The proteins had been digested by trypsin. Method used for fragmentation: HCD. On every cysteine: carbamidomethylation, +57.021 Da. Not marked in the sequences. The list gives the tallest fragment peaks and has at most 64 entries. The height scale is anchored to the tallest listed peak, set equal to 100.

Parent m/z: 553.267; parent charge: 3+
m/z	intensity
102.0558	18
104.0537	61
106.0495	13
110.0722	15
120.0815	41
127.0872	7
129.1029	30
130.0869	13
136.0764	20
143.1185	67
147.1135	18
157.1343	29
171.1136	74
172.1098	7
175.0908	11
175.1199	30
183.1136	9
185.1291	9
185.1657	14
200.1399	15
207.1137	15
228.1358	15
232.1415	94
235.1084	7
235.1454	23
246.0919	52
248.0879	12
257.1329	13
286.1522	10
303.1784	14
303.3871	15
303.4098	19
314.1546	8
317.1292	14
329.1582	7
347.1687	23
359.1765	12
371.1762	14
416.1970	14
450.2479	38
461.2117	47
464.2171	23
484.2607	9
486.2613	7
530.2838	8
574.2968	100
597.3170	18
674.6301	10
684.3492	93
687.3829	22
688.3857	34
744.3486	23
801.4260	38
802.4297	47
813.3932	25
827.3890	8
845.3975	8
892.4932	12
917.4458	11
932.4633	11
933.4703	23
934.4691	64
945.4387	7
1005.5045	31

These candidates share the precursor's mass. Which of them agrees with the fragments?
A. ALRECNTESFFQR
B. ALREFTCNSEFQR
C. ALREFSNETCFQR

Best fit: A
Count the b and y ions that match: 9 for A, 4 for B and 4 for C.

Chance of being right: 99%
Marked peaks: 102.0558 is imm. E, 120.0815 is imm. F, 157.1343 is a2, 175.1199 is y1, 185.1291 is b2, 286.1522 is y2-NH3, 303.1784 is y2, 450.2479 is y3, 597.3170 is y4, 684.3492 is y5, 744.3486 is b6, 813.3932 is y6, 827.3890 is b7-H2O, 845.3975 is b7